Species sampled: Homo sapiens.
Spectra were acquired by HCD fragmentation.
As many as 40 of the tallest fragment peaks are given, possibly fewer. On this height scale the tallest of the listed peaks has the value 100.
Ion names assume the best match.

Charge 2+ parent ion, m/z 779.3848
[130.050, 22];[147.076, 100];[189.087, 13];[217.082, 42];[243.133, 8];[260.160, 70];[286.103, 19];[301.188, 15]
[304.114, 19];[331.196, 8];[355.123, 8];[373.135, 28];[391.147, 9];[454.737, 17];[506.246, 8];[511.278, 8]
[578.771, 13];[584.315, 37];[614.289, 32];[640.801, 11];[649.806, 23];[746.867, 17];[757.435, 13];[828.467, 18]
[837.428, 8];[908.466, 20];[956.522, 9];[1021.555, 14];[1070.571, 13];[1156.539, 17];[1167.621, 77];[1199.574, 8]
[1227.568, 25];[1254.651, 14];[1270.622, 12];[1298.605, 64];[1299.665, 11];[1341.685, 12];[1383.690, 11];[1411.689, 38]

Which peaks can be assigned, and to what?
147.076: y1 +Q
260.160: y2 +L
331.196: y3 +A
757.435: y7
828.467: y8 +A
956.522: y9 +Q
1070.571: y10 +N
1167.621: y11 +P
584.315: y11++
1254.651: y12 +S
1341.685: y13 +S
217.082: b2 +TD
304.114: b3 +S
391.147: b4 +S
1156.539: b11
578.771: b11++
1227.568: b12 +A
614.289: b12++
1298.605: b13 +A
649.806: b13++
1411.689: b14 +L
130.050: y1-NH3
243.133: y2-NH3
286.103: b3-H2O
373.135: b4-H2O
640.801: b13-H2O++
189.087: a2
1199.574: a12
1383.690: a14

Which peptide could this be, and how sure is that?
TDSSPNQARAQAALQ
Est. probability: 99%

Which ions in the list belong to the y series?
y1, y2, y3, y7, y8, y9, y10, y11, y12 and y13.

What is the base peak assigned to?
You are looking at y1 at m/z 147.076, which corresponds to the last residue (Q), charge 1+.